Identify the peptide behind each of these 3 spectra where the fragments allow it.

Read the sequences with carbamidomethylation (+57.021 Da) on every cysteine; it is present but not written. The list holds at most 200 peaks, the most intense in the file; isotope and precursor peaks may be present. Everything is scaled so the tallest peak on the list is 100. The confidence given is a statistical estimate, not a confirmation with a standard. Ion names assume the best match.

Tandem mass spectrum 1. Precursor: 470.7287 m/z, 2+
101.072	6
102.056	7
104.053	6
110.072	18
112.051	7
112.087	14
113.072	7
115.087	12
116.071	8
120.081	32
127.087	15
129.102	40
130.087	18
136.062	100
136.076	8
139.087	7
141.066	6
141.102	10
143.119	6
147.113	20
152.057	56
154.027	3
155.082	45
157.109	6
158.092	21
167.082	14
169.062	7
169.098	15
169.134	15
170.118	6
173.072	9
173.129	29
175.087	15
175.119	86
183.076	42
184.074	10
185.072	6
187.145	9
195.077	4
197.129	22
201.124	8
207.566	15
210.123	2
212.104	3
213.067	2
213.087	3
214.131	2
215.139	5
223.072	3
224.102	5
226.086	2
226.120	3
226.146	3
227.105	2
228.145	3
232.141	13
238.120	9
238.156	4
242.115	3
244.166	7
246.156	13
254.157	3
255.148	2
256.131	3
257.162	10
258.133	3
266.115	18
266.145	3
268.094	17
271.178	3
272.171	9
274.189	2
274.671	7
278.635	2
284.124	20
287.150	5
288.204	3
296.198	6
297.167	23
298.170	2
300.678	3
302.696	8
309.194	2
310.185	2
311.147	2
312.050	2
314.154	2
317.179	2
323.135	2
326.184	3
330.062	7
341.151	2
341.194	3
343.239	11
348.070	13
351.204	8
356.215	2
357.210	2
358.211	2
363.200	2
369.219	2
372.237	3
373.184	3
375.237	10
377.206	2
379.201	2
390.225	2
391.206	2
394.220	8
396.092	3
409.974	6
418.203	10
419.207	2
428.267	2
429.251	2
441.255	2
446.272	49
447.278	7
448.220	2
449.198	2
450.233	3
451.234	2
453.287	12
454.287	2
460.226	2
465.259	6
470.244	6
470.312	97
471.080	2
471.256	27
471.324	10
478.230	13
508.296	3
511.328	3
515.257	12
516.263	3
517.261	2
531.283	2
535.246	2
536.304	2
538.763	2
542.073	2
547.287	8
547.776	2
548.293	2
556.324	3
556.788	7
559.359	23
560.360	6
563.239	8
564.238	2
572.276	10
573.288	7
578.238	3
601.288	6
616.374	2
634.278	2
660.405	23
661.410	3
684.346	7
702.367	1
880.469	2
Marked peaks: 175.119 y1 +R, 288.204 y2 +L, 375.237 y3 +S, 446.272 y4 +A, 559.359 y5 +I, 660.405 y6 +T, 157.109 y1-H2O, 158.092 y1-NH3, 271.178 y2-NH3, 428.267 y4-H2O, 429.251 y4-NH3, 183.076 b2-H3PO4, 284.124 b3-H3PO4, 112.087 imm(R-NH3), 447.278 y4 isotope, 560.360 y5 isotope, 661.410 y6 isotope
Assignment: (ac)-S(ph)ATIASLR
Confidence: high, 95%
Next best: none in contention
Cleavages seen: 6 of 7
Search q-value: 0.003

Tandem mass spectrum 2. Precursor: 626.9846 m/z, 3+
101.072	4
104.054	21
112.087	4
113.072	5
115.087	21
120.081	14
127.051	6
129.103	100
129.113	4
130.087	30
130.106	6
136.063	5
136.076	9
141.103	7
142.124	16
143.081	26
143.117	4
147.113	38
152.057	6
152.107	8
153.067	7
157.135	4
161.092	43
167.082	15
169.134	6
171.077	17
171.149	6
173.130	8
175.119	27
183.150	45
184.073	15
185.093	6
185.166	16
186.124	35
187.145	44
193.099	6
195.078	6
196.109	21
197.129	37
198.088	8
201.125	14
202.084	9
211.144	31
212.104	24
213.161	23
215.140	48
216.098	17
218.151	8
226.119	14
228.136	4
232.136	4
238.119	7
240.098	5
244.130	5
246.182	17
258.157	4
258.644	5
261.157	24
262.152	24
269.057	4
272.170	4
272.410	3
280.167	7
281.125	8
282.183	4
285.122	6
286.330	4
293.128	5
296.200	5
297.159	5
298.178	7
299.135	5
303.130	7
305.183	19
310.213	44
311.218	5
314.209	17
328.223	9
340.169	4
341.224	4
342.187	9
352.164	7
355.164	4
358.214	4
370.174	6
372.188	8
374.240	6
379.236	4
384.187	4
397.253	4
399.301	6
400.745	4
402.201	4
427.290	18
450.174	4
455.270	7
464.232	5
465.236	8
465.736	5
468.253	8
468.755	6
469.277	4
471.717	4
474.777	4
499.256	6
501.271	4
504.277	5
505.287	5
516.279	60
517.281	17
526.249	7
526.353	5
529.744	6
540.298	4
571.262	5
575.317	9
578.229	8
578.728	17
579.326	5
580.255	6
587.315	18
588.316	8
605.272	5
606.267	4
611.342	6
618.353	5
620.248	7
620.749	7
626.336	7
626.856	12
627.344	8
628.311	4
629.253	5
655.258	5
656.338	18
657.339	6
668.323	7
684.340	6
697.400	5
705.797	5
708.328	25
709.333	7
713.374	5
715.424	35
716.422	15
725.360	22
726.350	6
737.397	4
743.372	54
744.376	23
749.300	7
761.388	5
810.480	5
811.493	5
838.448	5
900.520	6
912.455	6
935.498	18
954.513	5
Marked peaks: none made
Assignment: none found

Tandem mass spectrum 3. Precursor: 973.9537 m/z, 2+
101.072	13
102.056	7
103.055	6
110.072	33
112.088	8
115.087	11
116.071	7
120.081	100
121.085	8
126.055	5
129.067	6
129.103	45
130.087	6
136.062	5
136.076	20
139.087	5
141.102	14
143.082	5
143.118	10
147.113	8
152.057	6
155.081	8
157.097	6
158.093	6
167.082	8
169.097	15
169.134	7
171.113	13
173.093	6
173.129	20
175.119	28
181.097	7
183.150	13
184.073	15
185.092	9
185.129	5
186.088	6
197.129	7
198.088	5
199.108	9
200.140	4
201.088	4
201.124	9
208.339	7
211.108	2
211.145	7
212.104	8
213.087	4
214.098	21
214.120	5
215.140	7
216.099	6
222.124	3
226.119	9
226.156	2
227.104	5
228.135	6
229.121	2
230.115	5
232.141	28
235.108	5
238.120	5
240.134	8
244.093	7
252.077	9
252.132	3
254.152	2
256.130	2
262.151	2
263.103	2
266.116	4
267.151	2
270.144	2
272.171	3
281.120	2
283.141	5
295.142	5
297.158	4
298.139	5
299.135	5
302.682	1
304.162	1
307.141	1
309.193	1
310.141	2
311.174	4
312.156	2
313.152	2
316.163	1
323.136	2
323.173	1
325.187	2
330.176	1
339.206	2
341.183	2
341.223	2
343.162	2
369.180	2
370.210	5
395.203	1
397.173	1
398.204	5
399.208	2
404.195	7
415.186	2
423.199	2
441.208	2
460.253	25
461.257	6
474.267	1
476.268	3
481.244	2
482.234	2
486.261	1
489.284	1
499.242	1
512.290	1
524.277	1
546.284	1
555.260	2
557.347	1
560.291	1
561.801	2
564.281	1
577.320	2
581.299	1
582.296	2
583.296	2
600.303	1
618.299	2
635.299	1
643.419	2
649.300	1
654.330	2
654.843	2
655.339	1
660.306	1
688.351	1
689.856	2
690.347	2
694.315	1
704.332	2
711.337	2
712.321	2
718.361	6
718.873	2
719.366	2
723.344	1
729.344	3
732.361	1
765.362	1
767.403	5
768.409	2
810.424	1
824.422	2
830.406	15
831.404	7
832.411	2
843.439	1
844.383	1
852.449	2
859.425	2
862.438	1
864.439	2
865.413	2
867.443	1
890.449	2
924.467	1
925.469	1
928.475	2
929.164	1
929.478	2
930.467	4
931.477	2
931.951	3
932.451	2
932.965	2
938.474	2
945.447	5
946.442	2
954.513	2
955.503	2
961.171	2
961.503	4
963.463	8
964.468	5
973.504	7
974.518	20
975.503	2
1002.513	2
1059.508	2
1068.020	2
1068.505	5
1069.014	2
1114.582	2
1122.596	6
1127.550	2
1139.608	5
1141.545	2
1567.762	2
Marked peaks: none made
Assignment: unknown

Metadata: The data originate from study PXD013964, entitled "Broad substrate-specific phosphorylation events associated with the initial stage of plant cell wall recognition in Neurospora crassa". The sample was taken from Neurospora crassa. Proteolytic enzyme: trypsin. Acquired on Q Exactive.